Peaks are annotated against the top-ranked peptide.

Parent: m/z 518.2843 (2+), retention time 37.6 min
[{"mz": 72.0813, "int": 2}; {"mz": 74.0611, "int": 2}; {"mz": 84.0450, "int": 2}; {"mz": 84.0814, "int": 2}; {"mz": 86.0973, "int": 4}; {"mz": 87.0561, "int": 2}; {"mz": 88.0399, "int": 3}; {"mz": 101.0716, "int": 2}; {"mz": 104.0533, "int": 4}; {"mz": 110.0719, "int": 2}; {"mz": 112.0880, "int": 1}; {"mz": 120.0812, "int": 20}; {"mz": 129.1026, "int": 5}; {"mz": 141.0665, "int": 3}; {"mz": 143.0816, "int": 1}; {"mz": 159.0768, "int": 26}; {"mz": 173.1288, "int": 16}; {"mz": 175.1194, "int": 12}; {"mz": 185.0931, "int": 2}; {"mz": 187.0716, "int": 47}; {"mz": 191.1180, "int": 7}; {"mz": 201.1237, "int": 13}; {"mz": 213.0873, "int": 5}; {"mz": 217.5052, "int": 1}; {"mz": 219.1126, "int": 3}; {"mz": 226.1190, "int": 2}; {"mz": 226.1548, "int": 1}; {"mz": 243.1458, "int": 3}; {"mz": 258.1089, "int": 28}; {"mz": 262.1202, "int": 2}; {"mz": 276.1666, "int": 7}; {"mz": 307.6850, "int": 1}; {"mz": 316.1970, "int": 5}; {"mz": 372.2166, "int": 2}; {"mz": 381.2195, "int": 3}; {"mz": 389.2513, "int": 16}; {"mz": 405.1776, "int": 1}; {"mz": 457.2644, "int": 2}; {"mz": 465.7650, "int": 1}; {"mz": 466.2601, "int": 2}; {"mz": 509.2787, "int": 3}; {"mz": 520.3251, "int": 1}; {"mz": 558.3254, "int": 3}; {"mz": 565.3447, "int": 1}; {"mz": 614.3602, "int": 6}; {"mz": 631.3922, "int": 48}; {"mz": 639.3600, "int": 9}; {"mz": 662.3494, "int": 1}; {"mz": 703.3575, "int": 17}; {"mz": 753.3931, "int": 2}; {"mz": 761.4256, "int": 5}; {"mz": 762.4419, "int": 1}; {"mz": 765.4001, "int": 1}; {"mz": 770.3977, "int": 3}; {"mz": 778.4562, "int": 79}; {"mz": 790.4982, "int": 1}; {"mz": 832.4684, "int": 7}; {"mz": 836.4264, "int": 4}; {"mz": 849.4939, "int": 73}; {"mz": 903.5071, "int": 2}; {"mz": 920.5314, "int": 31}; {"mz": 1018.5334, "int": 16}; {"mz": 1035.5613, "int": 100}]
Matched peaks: 175.1194 (y(1)); 276.1666 (y(2)); 389.2513 (y(3)); 631.3922 (y(5)); 316.1970 (y(5)(2+)); 778.4562 (y(6)); 849.4939 (y(7)); 920.5314 (y(8)); 187.0716 (b(2)); 258.1089 (b(3)); 405.1776 (b(4)); 614.3602 (y(5)-17); 307.6850 (y(5)-17(2+)); 761.4256 (y(6)-17); 381.2195 (y(6)-17(2+)); 832.4684 (y(7)-17); 903.5071 (y(8)-17); 88.0399 (a(1)); 159.0768 (a(2)); 509.2787 (parent-18(2+)); 1035.5613 (parent); 143.0816 (internal-AA); 191.1180 (internal-AF-28); 219.1126 (internal-AF); 243.1458 (internal-NK); 262.1202 (internal-FN); 74.0611 (Imm-T); 84.0814 (Imm-K-17); 86.0973 (Imm-L/I); 87.0561 (Imm-N); 112.0880 (Imm-R-17); 120.0812 (Imm-F)
What it could be:
1. DAAFNKITR, 99%
Modified residues: none
Mass error: +3.0 ppm
Cleavages seen: 7 of 8
Species: Homo sapiens
Residues whose order the peaks leave open: N5-K6

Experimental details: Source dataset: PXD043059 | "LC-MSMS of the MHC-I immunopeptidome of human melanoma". This one is from Homo sapiens. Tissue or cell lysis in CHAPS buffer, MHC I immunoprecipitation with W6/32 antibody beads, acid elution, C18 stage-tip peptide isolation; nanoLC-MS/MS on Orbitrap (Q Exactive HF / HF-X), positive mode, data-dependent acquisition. The sample: extract: MHC class I immunoprecipitated peptides. Protease digestion: not performed.